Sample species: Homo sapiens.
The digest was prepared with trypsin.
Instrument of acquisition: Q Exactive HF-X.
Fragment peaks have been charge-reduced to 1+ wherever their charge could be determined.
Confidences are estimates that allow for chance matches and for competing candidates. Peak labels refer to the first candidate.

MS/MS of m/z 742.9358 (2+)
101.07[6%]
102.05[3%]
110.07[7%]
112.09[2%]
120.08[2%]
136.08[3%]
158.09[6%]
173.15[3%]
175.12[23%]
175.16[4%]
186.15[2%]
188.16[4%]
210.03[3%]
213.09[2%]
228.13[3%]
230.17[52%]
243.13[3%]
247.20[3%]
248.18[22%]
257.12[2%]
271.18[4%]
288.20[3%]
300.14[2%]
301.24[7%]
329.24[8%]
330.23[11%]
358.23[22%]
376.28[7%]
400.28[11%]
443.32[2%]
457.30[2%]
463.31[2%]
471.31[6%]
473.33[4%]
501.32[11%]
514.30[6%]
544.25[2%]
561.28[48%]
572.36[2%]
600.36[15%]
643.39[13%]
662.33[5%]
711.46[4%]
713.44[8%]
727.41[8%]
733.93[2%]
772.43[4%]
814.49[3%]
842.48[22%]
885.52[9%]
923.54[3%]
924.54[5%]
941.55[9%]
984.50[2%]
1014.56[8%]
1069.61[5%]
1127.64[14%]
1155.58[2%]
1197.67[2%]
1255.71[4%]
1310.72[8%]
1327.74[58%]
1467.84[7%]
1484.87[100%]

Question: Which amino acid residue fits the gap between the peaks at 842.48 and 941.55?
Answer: Spacing 99.07 -> valine (V), residue mass 99.07.

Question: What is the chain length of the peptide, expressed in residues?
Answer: Peptide length = 10 residues.

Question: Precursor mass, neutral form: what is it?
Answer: 1483.857 Da; that is (m/z − 1.00728) times 2.

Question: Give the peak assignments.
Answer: [(1484.87, "prec+"), (230.17, "whole tag"), (175.12, "y1+"), (358.23, "b1+"), (842.48, "b5+"), (600.36, "b3+"), (1127.64, "y9+"), (643.39, "y5+"), (330.23, "a1+"), (885.52, "y7+"), (941.55, "b6+"), (713.44, "b4+"), (1014.56, "y8+"), (471.31, "b2+"), (158.09, "y1-NH3+"), (101.07, "imm(Q)"), (1069.61, "b7+"), (271.18, "y2-NH3+"), (772.43, "y6+"), (288.20, "y2+"), (923.54, "b6-H2O+"), (102.05, "imm(E)"), (814.49, "a5+"), (443.32, "a2+"), (572.36, "a3+"), (1197.67, "b8+"), (112.09, "imm(R-NH3)"), (733.93, "prec-H2O++")]

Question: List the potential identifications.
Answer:
1. [TMT6plex]-QLELEVQQLR (prob. 0.99)

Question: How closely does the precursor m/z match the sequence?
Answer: The error is +0.6 ppm relative to the theoretical m/z of 742.9353.

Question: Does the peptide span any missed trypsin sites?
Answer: No.